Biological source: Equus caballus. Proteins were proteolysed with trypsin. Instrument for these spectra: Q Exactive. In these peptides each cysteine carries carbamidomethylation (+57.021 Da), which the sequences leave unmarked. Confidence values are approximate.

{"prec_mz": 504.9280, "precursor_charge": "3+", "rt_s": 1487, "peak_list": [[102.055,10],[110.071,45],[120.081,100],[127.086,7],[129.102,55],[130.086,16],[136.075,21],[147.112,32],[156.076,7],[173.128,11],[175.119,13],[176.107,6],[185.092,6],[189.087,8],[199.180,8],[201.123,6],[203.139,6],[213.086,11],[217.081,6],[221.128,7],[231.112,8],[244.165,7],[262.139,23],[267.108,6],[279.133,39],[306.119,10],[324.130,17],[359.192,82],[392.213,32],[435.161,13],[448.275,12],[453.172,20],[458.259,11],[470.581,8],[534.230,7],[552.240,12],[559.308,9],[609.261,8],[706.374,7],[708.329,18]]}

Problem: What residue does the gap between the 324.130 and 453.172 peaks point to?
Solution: The spacing comes out at 129.042. That corresponds to glutamate (E), residue mass 129.043.

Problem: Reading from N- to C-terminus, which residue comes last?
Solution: K (lysine).

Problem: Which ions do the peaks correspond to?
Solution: 147.112 y1, 262.139 y2, 359.192 y3, 458.259 y4, 559.308 y5, 706.374 y6, 324.130 b3, 453.172 b4, 552.240 b5, 708.329 b7, 129.102 y1-H2O, 130.086 y1-NH3, 306.119 b3-H2O, 435.161 b4-H2O, 534.230 b5-H2O, 102.055 a1, 173.128 int(TV-CO), 185.092 int(PD-CO), 201.123 int(TV), 213.086 int(PD), 267.108 int(HE), 110.071 H immonium, 120.081 F immonium

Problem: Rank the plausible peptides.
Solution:
1. EGHEVVGVFTVPDK	almost certain, 99%